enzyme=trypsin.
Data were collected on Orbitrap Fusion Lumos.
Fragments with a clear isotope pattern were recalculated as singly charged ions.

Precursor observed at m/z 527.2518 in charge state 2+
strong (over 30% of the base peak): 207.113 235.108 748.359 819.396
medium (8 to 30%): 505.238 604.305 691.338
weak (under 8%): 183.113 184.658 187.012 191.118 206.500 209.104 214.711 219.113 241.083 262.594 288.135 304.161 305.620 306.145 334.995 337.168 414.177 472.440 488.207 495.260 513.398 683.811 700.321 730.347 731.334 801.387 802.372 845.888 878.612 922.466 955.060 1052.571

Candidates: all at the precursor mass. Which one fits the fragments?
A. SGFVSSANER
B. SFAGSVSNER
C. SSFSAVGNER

SFAGSVSNER, listed as B.

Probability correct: 99%
Ion assignments:
| m/z | ion |
|---|---|
| 819.396 | y8+ |
| 207.113 | a2+ |
| 748.359 | y7+ |
| 235.108 | b2+ |
| 505.238 | y4+ |
| 604.305 | y5+ |
| 691.338 | y6+ |
| 306.145 | b3+ |
| 801.387 | y8-H2O+ |
| 802.372 | y8-NH3+ |
| 337.168 | y6-H2O++ |
| 730.347 | y7-H2O+ |
| 191.118 | int(FA-CO) |
| 288.135 | b3-H2O+ |
| 219.113 | int(FA) |
| 488.207 | y4-NH3+ |
| 731.334 | y7-NH3+ |
| 304.161 | y2+ |